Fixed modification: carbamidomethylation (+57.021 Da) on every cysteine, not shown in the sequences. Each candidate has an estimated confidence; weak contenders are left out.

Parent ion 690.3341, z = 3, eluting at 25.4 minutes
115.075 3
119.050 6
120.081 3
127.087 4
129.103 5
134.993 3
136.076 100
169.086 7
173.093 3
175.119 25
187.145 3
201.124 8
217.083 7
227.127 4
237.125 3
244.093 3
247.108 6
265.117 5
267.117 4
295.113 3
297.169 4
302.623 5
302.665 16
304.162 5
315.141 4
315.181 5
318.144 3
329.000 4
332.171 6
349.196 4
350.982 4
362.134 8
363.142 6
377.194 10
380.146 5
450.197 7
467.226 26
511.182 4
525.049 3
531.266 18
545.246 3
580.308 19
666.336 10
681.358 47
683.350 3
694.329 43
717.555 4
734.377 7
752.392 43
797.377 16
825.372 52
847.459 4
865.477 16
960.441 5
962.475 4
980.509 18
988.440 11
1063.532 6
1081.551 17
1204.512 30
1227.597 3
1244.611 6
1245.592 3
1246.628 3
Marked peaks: 175.119 = y1, 304.162 = y2, 467.226 = y3, 580.308 = y4, 681.358 = y5, 752.392 = y6, 865.477 = y7, 980.509 = y8, 1081.551 = y9, 1244.611 = y10, 377.194 = b3, 531.266 = b5, 694.329 = b6, 825.372 = b7, 988.440 = b8, 545.246 = b9^2, 1204.512 = b10, 450.197 = y3-17, 332.171 = y5-18^2, 734.377 = y6-18, 847.459 = y7-18, 1063.532 = y9-18, 1227.597 = y10-17, 349.196 = a3, 666.336 = a6, 797.377 = a7, 960.441 = a8, 173.093 = int(AT), 217.083 = int(TD), 237.125 = int(YT-28), 247.108 = int(YT-18), 265.117 = int(YT), 267.117 = int(YM-28), 295.113 = int(YM), 318.144 = int(GYP), 362.134 = int(YTD-18), 380.146 = int(YTD), 511.182 = int(MYTD), 136.076 = imm. Y
Peptide call: RGYPGYMYTDLATIYER
Probability: 99%
Alternatives: none in contention
Modified residues: none; Formula: C94H137N23O28S; Explained intensity: 84%; Cleavages seen: 13 of 16; Order not fixed by the main ion series: R1-Y3, P4-G5

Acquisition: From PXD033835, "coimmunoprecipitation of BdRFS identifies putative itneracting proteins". Sample origin: Brachypodium distachyon. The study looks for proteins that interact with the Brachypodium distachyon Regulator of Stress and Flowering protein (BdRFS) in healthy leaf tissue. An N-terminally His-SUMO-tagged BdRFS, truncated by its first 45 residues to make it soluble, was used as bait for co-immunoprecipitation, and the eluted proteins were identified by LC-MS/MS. Experimental condition: material: leaf; health: healthy; extract: co-immunoprecipitation eluate, in-gel trypsin digest. Protein digestion was performed with trypsin. Measured on Q Exactive HF (HCD).